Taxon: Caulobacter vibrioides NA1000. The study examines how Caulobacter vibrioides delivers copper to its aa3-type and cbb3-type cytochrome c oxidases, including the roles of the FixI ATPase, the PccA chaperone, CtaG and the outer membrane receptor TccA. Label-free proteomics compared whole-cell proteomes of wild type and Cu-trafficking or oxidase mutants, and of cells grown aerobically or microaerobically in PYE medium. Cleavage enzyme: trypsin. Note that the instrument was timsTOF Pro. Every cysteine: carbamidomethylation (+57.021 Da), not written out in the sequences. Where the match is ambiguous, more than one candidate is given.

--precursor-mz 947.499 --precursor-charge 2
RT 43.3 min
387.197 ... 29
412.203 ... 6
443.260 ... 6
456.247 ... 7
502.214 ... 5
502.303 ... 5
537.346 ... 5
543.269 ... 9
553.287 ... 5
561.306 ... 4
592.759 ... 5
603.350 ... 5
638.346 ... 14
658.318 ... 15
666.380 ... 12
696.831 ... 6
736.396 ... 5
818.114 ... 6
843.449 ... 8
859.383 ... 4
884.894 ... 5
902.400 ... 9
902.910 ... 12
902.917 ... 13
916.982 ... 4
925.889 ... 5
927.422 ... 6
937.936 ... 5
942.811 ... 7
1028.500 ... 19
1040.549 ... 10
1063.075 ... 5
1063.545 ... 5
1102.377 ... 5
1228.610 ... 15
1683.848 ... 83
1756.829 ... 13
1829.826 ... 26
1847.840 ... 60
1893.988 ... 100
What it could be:
  PIPASSLSILDAAGVDPDR (probable)
From protein: Zn-dependent protease TldD (CCNA_03522, A0A0H3CDI5); Position in protein: 4-22; Taxon: Caulobacter vibrioides; Residues whose order the peaks leave open: P1-I2, P3-L7, S8-I9, L10-A13, G14-D16, P17-R19
Fragment annotation:
ion	m/z
y3	387.197
int. PASSL	456.247
y6	658.318
b7	666.380
y10	1028.500
y12	1228.610
y17	1683.848
parent	1893.988